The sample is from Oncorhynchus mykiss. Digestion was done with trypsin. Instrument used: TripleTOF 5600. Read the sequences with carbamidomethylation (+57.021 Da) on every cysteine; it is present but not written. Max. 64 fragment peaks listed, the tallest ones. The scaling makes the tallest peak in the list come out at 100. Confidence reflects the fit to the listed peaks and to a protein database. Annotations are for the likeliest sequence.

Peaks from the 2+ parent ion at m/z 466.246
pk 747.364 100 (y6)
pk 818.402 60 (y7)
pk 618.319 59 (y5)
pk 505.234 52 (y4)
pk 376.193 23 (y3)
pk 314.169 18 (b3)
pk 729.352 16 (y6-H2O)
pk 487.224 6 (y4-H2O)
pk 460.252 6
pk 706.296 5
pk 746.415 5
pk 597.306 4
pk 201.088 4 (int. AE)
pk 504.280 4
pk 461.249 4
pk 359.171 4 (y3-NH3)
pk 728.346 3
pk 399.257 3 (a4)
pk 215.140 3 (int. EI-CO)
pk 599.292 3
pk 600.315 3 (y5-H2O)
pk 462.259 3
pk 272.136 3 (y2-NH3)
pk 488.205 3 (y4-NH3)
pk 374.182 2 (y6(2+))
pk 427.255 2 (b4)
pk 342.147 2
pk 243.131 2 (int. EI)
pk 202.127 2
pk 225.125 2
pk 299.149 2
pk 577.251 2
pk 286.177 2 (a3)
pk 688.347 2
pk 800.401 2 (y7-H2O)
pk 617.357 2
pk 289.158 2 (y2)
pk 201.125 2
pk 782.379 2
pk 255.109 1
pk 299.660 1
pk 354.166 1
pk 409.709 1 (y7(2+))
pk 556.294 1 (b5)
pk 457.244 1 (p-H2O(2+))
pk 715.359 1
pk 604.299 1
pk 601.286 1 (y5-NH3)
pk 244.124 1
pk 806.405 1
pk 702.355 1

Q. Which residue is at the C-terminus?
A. Arginine, R.

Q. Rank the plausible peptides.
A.
  LAEIESNR (confidence 0.99)

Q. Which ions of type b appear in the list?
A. b3, b4 and b5.

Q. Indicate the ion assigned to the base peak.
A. The signal at m/z 747.364 corresponds to y6, namely the last 6 residues (EIESNR), charge 1+.

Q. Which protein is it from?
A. Major vault protein (LOC110537928, A0A8C7QZ98), residues 807 to 814; the same sequence is also encoded elsewhere (other genes: 11).

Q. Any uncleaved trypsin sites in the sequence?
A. It has none.